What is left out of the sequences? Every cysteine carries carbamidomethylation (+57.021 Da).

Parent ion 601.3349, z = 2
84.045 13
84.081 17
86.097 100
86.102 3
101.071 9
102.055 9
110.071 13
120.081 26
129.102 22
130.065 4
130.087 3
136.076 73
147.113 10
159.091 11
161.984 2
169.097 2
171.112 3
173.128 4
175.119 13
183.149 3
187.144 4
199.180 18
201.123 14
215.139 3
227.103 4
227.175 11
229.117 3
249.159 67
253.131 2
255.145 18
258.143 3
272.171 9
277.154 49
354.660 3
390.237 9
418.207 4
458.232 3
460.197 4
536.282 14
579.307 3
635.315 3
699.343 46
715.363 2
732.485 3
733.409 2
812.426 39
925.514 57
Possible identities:
1. YIILYTYPR (high, 99%)
Mods: none; Elemental formula: C60H88N12O14; Cleavages seen: 6 of 8; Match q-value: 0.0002; Source protein: Scinderin (Scin, Q60604); Species: Mus musculus; Observed mass: 1200.655 Da; Peptide ends: one end was not made by the enzyme
Identified fragments:
86.097 immonium L/I
136.076 immonium Y
175.119 y1
199.180 internal II-CO
227.175 internal II
249.159 a2
255.145 y2-NH3
272.171 y2
277.154 b2
390.237 b3
418.207 y3-NH3
536.282 y4
699.343 y5
812.426 y6
925.514 y7

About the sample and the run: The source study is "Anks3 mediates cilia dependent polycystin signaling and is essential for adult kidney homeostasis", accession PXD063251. The origin of the sample is Mus musculus. Experimental condition: strain: Pkd1 flox/flox; Pax8rtTA; TetOCre; material: primary kidney cell culture; extract: anti-Anks3 immunoprecipitate, 75 kDa gel band. Digest: trypsin. MS/MS acquired on Q Exactive Plus.